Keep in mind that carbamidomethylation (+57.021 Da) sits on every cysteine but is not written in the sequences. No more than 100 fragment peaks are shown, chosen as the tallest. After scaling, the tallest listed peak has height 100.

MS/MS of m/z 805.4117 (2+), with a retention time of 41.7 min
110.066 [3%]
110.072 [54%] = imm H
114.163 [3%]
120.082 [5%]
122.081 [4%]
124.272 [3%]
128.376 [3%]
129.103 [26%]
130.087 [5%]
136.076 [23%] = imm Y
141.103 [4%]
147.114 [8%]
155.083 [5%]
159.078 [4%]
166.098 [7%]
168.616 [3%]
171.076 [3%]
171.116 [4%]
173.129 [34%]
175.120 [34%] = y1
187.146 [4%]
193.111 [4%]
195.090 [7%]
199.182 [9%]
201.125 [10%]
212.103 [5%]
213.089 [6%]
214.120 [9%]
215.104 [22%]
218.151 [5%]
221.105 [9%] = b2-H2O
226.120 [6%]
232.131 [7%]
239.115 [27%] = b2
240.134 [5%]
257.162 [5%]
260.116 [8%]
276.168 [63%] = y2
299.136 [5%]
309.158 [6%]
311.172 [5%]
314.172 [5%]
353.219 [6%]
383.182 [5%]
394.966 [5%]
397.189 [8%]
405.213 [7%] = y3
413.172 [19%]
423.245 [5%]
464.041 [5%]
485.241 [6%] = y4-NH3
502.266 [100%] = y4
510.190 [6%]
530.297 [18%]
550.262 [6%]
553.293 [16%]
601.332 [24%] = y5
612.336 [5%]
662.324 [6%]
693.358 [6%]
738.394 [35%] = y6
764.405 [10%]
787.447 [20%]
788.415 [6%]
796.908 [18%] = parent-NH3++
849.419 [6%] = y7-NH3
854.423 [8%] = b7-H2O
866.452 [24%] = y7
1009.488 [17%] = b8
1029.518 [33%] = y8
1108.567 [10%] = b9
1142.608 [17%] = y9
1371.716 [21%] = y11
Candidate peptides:
1) HTTQLYQHVPETR - 99%
Modified residues: none
Elemental formula: C70H108N22O22
Calculated mass: 1608.8009 Da
Precursor mass error: +5.0 ppm
Share of listed intensity explained: 57%
Protein's organism: Homo sapiens
Observed mass: 1608.809 Da

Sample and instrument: Origin (species): Homo sapiens. Frag. method: HCD.